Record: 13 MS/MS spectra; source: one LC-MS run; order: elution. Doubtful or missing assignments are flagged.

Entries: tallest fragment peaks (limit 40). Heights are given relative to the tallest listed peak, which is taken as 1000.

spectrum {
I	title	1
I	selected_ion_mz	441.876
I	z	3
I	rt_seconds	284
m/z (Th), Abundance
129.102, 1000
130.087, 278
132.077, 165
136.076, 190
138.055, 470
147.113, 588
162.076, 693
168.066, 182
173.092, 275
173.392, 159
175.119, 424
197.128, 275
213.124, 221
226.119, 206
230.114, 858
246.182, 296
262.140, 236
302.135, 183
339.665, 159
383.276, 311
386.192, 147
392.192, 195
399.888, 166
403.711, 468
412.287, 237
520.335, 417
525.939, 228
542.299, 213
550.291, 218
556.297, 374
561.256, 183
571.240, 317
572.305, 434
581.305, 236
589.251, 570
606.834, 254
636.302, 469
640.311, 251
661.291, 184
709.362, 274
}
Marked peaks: -
Call: not identified

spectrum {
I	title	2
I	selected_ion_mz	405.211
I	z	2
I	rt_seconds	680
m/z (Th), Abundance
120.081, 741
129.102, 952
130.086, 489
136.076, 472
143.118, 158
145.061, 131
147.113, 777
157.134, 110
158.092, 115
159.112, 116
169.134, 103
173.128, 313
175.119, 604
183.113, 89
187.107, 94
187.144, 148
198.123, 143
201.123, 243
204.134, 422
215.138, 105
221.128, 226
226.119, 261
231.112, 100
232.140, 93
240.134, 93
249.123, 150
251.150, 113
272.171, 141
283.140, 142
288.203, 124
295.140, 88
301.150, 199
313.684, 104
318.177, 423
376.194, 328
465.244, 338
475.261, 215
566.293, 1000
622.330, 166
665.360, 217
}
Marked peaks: 147.113 (y1 +K), 204.134 (y2 +G), 318.177 (y3 +N), 465.244 (y4 +F), 566.293 (y5 +T), 665.360 (y6 +V), 145.061 (b2 +GS), 129.102 (y1-18), 130.086 (y1-17), 187.107 (y2-17), 301.150 (y3-17), 226.119 (b3-18), 173.128 (int. VT-28), 183.113 (int. VT-18), 201.123 (int. VT), 221.128 (int. TF-28), 231.112 (int. TF-18), 249.123 (int. TF), 120.081 (imm. F)
Call: GSVTFNGK, 0.95
Explained intensity: 66%
Backbone bonds with an ion: 6 of 7
Residues the ladder does not order: G1-S2

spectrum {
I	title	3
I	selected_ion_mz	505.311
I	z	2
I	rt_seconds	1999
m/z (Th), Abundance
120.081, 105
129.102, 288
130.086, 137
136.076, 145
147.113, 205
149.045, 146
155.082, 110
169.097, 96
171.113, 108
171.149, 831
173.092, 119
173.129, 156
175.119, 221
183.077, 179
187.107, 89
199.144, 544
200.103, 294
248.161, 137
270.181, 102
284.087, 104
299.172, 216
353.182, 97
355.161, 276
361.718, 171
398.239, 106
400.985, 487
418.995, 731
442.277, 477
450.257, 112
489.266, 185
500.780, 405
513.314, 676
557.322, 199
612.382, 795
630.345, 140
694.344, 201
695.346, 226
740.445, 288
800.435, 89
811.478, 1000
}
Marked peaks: 175.119 (y1 +R), 442.277 (y4 +PAV), 513.314 (y5 +A), 612.382 (y6 +V), 740.445 (y7 +Q), 811.478 (y8 +A), 199.144 (b2 +VV), 270.181 (b3 +A), 398.239 (b4 +Q), 171.149 (a2), 169.097 (int. AP), 171.113 (int. VA), 200.103 (int. AQ), 299.172 (int. VAQ)
Call: VVAQVAPAVR, 0.95
Explained intensity: 52%
Backbone bonds with an ion: 6 of 9
Residues the ladder does not order: P7-V9

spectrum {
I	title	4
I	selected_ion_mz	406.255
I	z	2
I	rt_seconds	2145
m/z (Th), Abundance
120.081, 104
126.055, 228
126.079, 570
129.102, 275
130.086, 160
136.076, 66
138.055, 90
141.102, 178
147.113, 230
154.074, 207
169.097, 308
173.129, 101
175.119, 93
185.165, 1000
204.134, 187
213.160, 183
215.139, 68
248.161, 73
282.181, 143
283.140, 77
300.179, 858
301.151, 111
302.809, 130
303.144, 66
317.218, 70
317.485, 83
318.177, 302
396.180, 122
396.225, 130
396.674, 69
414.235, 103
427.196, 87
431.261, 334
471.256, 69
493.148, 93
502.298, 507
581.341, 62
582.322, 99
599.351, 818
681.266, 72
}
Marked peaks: 147.113 (y1 +K), 204.134 (y2 +G), 318.177 (y3 +N), 431.261 (y4 +L), 502.298 (y5 +A), 599.351 (y6 +P), 300.179 (y6^2+), 213.160 (b2 +VL), 129.102 (y1-18), 130.086 (y1-17), 301.151 (y3-17), 414.235 (y4-17), 582.322 (y6-17), 185.165 (a2), 141.102 (int. PA-28), 169.097 (int. PA), 282.181 (int. LPA), 396.225 (int. PALN)
Call: VLPALNGK, 0.85 or VIPALNGK, 0.10
Explained intensity: 70%
Backbone bonds with an ion: 6 of 7
Residues the ladder does not order: V1-L2

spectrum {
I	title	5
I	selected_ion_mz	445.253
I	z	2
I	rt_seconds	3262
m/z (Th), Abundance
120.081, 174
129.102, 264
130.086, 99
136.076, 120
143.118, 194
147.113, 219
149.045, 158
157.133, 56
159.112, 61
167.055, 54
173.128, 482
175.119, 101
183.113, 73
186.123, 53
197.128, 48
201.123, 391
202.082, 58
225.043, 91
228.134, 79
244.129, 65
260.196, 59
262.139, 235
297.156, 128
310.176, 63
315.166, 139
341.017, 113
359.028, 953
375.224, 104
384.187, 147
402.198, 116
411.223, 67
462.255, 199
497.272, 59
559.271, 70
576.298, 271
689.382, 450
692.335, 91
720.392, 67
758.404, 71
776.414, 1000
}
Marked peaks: 147.113 (y1 +K), 262.139 (y2 +D), 375.224 (y3 +I), 462.255 (y4 +S), 576.298 (y5 +N), 689.382 (y6 +L), 776.414 (y7 +S), 201.123 (b2 +IS), 129.102 (y1-18), 130.086 (y1-17), 244.129 (y2-18), 559.271 (y5-17), 758.404 (y7-18), 183.113 (b2-18), 411.223 (b4-17), 497.272 (b5-18), 173.128 (a2), 202.082 (int. NS), 228.134 (int. LN), 297.156 (int. SLN-18), 315.166 (int. SLN), 402.198 (int. SLNS)
Call: ISLNSIDK, 0.99
Explained intensity: 64%
Backbone bonds with an ion: 7 of 7
Residues the ladder does not order: none

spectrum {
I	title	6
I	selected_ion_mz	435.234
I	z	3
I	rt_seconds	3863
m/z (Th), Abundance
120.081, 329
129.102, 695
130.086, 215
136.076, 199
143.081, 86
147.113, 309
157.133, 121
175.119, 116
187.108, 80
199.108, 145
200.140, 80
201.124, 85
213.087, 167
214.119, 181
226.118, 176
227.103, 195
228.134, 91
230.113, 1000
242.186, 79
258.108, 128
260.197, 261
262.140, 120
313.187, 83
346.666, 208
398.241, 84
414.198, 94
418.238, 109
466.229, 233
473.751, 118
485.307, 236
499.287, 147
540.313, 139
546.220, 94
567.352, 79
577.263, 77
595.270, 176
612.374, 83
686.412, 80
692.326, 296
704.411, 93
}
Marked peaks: 147.113 (y1 +K), 262.140 (y2 +D), 466.229 (y4 +GF), 595.270 (y5 +E), 692.326 (y6 +P), 346.666 (y6^2+), 242.186 (b2 +LK), 499.287 (b5 +AGE), 612.374 (b6 +L), 129.102 (y1-18), 130.086 (y1-17), 577.263 (y5-18), 258.108 (int. AGE), 546.220 (int. PEGFD), 120.081 (imm. F)
Call: LKAGELPEGFDK, 0.98
Explained intensity: 44%
Backbone bonds with an ion: 7 of 11
Residues the ladder does not order: L1-K2, A3-E5, G9-F10

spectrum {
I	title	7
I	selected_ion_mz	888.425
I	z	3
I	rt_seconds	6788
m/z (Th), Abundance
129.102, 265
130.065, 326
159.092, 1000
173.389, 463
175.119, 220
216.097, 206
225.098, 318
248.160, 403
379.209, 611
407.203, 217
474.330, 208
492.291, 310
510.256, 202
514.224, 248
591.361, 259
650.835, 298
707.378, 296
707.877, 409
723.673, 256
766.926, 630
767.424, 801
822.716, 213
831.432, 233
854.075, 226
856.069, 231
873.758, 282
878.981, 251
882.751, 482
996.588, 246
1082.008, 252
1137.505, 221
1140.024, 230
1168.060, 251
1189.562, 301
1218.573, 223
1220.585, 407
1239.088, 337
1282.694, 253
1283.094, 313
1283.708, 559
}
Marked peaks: -
Call: none found

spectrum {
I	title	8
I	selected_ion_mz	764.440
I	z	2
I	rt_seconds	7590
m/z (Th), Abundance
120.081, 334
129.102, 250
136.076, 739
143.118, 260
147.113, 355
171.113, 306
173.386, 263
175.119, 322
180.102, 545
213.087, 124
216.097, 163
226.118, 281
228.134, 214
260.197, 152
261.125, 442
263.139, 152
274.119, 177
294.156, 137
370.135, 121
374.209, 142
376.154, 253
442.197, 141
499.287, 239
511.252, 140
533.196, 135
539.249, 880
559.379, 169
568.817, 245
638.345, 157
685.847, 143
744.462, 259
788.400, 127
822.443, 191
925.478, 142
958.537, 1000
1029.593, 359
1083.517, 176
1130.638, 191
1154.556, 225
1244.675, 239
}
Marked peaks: 147.113 (y1 +K), 260.197 (y2 +L), 559.379 (y5 +SVL), 744.462 (y7 +GQ), 1029.593 (y10 +DGL), 1130.638 (y11 +T), 1244.675 (y12 +N), 171.113 (b2 +VA), 499.287 (b5 +LNT), 129.102 (y1-18), 143.118 (a2), 228.134 (int. GLG)
Call: VALNTDGLGQSVLLK, 0.98
Explained intensity: 27%
Backbone bonds with an ion: 8 of 14
Residues the ladder does not order: V1-A2, D6-L8, G9-Q10, S11-L13

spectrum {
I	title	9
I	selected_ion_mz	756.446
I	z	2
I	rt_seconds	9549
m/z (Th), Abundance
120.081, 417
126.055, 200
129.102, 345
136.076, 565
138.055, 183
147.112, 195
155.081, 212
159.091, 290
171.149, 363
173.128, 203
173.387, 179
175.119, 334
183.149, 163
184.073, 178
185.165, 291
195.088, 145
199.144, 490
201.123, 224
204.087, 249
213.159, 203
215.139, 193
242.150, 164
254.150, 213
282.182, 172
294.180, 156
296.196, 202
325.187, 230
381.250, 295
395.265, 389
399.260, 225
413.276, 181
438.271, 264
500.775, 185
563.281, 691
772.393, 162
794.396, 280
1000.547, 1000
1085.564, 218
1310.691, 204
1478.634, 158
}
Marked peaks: 147.112 (y1 +K), 294.180 (y2 +F), 563.281 (y5 +PGD), 1000.547 (y10), 500.775 (y10^2+), 199.144 (b2 +VV), 399.260 (b4 +VT), 129.102 (y1-18), 381.250 (b4-18), 171.149 (a2), 325.187 (int. PGAV), 413.276 (int. VVTL), 438.271 (int. PGAVL), 120.081 (imm. F)
Call: VVVTLPGAVLPGDFK, 0.90
Explained intensity: 46%
Backbone bonds with an ion: 6 of 14
Residues the ladder does not order: V3-T4, P6-L10, P11-D13

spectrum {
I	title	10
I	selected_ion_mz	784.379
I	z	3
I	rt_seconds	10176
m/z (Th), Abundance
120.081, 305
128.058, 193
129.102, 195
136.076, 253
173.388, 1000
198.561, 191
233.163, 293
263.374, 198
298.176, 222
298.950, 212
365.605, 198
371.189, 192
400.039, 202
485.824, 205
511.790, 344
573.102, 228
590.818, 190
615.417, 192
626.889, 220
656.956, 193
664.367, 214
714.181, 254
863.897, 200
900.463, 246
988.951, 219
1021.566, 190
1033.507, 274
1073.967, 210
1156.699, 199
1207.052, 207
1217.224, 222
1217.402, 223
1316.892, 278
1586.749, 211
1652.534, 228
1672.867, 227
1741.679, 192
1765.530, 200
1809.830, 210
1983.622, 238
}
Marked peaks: -
Call: not identified

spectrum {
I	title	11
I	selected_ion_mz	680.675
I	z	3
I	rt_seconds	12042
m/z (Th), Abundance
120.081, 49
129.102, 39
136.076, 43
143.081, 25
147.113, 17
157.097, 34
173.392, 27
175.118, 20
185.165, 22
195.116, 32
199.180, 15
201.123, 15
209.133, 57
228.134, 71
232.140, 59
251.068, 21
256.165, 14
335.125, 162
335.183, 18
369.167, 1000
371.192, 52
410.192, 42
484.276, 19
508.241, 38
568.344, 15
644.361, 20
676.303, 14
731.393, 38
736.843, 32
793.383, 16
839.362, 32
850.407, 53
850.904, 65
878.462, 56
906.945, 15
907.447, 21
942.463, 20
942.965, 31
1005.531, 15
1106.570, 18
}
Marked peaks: -
Call: unidentified

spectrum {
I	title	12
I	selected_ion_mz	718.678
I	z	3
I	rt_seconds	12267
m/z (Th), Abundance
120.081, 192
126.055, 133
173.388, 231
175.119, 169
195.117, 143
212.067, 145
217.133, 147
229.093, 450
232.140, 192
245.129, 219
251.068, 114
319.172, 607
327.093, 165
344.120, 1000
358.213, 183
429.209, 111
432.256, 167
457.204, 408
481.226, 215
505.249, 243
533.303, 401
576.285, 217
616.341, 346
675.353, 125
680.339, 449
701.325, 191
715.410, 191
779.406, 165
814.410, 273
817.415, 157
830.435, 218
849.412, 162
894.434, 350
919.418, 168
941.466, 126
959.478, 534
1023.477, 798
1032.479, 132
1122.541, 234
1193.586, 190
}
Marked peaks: -
Call: not identified

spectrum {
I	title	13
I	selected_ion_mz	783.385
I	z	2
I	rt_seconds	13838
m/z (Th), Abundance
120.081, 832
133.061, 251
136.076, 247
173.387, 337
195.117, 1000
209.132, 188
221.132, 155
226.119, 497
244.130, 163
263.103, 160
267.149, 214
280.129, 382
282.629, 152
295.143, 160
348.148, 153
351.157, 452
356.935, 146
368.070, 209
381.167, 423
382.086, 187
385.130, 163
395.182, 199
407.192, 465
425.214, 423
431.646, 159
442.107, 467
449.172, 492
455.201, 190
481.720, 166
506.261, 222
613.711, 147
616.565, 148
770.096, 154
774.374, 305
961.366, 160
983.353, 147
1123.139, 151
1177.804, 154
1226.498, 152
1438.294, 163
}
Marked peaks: -
Call: unidentified

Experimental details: Sample conditions: organism: human gut microbiota; material: fecal microbes (stool). Proteins were digested with trypsin. The mass spectrometer used was Orbitrap Fusion, with HCD as the fragmentation method.